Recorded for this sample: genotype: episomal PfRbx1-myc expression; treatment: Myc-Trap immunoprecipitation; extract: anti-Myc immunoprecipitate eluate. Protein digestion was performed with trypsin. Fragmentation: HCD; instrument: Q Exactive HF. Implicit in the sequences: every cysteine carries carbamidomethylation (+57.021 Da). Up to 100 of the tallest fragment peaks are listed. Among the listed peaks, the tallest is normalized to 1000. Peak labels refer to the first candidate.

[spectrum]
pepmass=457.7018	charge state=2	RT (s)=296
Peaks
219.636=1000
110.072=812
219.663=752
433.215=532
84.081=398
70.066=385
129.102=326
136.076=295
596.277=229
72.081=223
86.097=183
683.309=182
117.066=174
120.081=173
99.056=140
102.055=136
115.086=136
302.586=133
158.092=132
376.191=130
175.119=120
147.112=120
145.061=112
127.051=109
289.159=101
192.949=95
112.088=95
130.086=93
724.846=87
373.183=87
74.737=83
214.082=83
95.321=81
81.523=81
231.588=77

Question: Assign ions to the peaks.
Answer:
  175.119 y1
  289.159 y3
  376.191 y4
  433.215 y5
  596.277 y6
  683.309 y7
  145.061 b2
  158.092 y1-NH3
  127.051 b2-H2O
  214.082 b3-H2O
  117.066 a2
  112.088 imm. R-NH3
  136.076 imm. Y

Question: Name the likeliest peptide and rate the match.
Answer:
- GSSSYGSGGR (very high)

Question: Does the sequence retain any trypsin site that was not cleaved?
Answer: No missed cleavages.

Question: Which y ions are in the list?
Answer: y1, y3, y4, y5, y6 and y7.